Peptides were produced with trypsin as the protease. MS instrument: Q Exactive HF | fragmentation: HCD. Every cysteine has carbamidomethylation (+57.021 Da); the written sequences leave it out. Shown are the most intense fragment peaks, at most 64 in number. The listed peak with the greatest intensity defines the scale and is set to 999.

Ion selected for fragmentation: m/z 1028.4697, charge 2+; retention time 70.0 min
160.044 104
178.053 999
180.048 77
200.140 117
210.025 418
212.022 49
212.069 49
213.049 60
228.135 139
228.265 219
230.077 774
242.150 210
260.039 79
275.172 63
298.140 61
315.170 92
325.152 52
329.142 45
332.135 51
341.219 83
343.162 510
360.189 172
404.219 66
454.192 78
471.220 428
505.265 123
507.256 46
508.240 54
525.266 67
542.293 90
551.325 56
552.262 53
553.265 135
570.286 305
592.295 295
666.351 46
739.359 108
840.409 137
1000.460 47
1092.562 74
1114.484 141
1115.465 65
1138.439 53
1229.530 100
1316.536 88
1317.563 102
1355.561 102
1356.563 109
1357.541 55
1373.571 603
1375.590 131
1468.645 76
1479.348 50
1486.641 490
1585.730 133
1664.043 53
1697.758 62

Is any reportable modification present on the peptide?
None to report.

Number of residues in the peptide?
18 amino acid residues.

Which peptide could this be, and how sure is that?
- DNLQVIGSDNCTFSTEQK (prob. 0.99)

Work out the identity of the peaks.
230.077  b2
1373.571  y12
343.162  b3
1486.641  y13
471.220  b4
570.286  b5
592.295  y5
242.150  internal LQ
1114.484  y9
228.135  internal NL
840.409  y7
553.265  b5-NH3
1585.730  y14
505.265  y4
200.140  internal NL-CO
1356.563  y12-NH3
739.359  y6
1317.563  b12
1355.561  y12-H2O
1229.530  y10
315.170  a3
542.293  a5
1316.536  y11
341.219  internal LQV
454.192  b4-NH3
1468.645  y13-H2O
404.219  y3
275.172  y2
213.049  b2-NH3
325.152  b3-H2O
212.069  b2-H2O
1000.460  y8
666.351  b6-NH3

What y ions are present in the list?
y2, y3, y4, y5, y6, y7, y8, y9, y10, y11, y12, y13 and y14.

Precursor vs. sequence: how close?
Against the calculated m/z of 1028.4680, the error is +1.6 ppm.